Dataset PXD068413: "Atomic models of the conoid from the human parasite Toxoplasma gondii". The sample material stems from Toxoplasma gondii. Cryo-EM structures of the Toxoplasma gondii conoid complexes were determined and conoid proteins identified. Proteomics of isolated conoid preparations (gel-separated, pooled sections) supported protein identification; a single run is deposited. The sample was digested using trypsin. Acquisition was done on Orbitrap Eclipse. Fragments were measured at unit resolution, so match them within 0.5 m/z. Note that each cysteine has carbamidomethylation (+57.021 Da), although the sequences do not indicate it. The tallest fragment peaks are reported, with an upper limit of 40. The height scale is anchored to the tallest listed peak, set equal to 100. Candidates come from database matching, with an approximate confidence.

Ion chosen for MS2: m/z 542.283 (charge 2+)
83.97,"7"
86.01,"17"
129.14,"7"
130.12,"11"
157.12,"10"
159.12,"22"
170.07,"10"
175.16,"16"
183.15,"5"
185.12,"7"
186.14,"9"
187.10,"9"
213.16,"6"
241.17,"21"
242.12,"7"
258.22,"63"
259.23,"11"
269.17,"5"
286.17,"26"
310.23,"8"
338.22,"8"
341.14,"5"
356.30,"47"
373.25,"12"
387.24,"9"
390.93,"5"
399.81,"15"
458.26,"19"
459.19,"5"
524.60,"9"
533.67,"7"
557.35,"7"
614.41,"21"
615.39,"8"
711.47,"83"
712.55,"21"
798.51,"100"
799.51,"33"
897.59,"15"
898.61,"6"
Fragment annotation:
175.16: y1+ +R
387.24: y3+ +PD
458.26: y4+ +A
557.35: y5+ +V
614.41: y6+ +G
711.47: y7+ +P
356.30: y7++
798.51: y8+ +S
399.81: y8++
897.59: y9+ +V
286.17: b2+ +WV
373.25: b3+ +S
157.12: y1-H2O+
390.93: y8-H2O++
269.17: b2-NH3+
258.22: a2+
459.19: y4+ iso1
615.39: y6+ iso1
712.55: y7+ iso1
799.51: y8+ iso1
898.61: y9+ iso1
Best match: WVSPGVAPDR
Conf.: 0.99
Elemental formula: C49H74N14O14
Precursor neutral mass: 1082.551 Da